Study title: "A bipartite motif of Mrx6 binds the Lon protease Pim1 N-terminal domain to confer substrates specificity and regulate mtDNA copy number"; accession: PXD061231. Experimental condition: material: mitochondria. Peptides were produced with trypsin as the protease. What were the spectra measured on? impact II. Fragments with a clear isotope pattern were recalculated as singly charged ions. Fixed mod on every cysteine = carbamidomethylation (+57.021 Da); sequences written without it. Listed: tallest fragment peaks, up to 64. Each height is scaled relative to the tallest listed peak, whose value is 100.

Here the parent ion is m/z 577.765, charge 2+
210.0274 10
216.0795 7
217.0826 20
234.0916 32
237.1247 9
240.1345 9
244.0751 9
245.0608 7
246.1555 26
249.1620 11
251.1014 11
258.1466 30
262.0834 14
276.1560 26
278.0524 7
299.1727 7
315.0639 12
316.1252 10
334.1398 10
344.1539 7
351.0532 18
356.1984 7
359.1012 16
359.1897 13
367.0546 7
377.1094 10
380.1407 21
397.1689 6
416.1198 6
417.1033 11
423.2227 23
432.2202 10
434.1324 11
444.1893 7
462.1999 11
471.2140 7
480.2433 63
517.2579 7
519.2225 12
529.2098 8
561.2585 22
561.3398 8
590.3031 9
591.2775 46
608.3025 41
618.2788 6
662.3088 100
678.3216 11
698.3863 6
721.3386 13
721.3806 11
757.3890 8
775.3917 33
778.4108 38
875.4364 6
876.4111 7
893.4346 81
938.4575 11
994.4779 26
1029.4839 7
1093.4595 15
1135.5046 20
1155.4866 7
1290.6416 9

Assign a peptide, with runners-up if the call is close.
CTDGLQGFEK, probable

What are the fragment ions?
893.4346 is y8, 480.2433 is y4, 591.2775 is y5-NH3, 608.3025 is y5, 778.4108 is y7, 234.0916 is a2, 258.1466 is y2-H2O, 276.1560 is y2, 994.4779 is y9, 423.2227 is y3, 217.0826 is internal TD, 359.1012 is b3-H2O, 262.0834 is b2, 462.1999 is internal QGFE, 721.3806 is y6, 434.1324 is b4, 334.1398 is internal GFE, 377.1094 is b3, 316.1252 is internal GFE-H2O, 244.0751 is b2-H2O, 529.2098 is b5-H2O, 876.4111 is y8-NH3, 299.1727 is internal GLQ, 875.4364 is y8-H2O, 416.1198 is b4-H2O

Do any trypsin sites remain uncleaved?
None present.

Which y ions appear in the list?
y2, y3, y4, y5, y6, y7, y8 and y9.

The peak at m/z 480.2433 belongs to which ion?
At m/z 480.2433: y4, corresponding to the last 4 residues (GFEK), charge 1+.

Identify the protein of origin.
Long-chain-fatty-acid--CoA ligase 2 (FAA2, P39518), residues 683 to 692.